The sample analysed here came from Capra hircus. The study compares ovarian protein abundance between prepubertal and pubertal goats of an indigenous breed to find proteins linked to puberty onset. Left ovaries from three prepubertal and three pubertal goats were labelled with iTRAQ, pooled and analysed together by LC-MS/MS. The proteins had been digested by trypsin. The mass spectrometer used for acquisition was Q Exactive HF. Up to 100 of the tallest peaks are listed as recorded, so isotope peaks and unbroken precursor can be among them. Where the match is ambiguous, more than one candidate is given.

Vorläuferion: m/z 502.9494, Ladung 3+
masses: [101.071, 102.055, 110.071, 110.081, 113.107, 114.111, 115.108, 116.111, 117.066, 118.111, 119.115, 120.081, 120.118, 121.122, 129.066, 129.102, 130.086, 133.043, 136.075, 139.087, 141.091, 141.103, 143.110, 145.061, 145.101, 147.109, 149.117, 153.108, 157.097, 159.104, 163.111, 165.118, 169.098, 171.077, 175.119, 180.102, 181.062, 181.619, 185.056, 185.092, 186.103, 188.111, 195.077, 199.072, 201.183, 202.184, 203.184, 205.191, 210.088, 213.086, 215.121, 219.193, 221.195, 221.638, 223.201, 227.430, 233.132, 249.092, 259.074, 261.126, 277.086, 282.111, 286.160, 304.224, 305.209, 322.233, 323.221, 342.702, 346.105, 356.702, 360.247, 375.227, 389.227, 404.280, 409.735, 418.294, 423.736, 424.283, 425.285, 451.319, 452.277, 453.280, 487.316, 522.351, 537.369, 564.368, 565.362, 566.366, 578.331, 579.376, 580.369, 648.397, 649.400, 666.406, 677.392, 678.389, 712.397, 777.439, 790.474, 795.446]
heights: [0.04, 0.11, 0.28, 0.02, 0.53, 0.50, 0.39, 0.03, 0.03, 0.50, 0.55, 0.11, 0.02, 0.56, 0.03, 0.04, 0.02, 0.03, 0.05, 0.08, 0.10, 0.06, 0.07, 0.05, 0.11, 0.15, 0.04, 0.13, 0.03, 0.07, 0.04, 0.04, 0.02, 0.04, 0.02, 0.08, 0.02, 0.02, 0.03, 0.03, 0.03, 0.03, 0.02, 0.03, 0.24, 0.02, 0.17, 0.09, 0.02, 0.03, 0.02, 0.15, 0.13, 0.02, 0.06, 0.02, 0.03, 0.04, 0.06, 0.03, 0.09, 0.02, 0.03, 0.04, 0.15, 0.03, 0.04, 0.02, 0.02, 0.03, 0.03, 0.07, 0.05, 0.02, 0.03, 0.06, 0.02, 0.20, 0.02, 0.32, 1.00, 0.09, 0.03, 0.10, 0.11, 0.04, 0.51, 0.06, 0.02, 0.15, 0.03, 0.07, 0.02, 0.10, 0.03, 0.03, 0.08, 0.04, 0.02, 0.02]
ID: [iTRAQ8plex]-FIM[Oxidation]ESGAK[iTRAQ8plex] - 0.99
Modified residues: an iTRAQ 8-plex tag on the N-terminus, oxidation on M3 and an iTRAQ 8-plex tag on K8
Formula: C53[13C]14H111N15[15N]2O19S
Monoisotopic mass: 1505.8373 Da
Mass error: -7.3 ppm
Cleavages seen: 7 of 7
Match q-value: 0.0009
Protein's organism: Capra hircus
Observed mass: 1505.826 Da
Residues whose order the peaks leave open: none
Peak assignments: 452.277 (b1); 121.122 (reporter ion); 119.115 (reporter ion); 113.107 (reporter ion); 565.362 (b2); 114.111 (reporter ion); 118.111 (reporter ion); 115.108 (reporter ion); 451.319 (y1); 424.283 (a1); 579.376 (y3); 305.209 (tag ion); 102.055 (immonium E); 537.369 (a2); 522.351 (y2); 666.406 (y4); 453.280 (b1 iso1); 712.397 (b3); 648.397 (y4-H2O); 566.366 (b2 iso1); 389.227 (y5-H2O^2); 777.439 (y5-H2O); 116.111 (reporter ion); 649.400 (y4-H2O iso1); 795.446 (y5); 425.285 (a1 iso1); 120.118 (reporter ion)